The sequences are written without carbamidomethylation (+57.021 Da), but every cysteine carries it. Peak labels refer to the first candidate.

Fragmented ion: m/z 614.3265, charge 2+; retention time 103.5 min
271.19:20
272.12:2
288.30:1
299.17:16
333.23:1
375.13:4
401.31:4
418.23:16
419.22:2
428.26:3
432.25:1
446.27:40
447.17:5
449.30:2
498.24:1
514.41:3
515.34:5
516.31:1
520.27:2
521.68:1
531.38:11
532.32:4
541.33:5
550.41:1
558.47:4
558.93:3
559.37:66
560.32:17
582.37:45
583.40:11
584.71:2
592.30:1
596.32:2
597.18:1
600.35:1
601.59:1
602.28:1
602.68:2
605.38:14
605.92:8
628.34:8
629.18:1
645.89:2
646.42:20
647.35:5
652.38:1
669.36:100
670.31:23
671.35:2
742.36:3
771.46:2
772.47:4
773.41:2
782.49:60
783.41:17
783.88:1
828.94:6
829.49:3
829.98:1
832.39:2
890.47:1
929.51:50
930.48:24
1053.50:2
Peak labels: 582.37 (y4); 669.36 (y5 +S); 782.49 (y6 +L); 929.51 (y7 +F); 299.17 (b4); 446.27 (b5 +F); 559.37 (b6 +L); 646.42 (b7 +S); 1053.50 (b10 +PFY); 428.26 (b5-H2O); 541.33 (b6-H2O); 628.34 (b7-H2O); 271.19 (a4); 418.23 (a5); 531.38 (a6); 605.38 (parent-H2O++); 447.17 (b5 13C); 560.32 (b6 13C); 583.40 (y4 13C); 629.18 (b7-H2O 13C); 647.35 (b7 13C); 670.31 (y5 13C); 783.41 (y6 13C); 930.48 (y7 13C)
Call: AGGLFLSPFYR
Match probability: 99%
PTMs: none | Elemental formula: C60H86N14O14 | Mass error: -5.2 ppm | Intensity explained: 86% | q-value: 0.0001 | Observed mass: 1226.638 Da | Stretches of unproven order: A1-L4, P8-Y10

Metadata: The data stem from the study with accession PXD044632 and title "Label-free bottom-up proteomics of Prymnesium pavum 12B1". The biological material was derived from Prymnesium parvum. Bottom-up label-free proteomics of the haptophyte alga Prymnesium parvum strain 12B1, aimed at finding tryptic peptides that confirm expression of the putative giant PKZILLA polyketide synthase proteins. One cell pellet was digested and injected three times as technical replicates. Sample details: strain: 12B1; material: lyophilized cell pellet; extract: tryptic peptides (urea/SDS lysate). Enzyme used for proteolysis: trypsin. How were the spectra acquired? On Orbitrap Fusion, using CID. MS2 resolution: low (0.5 m/z tolerance).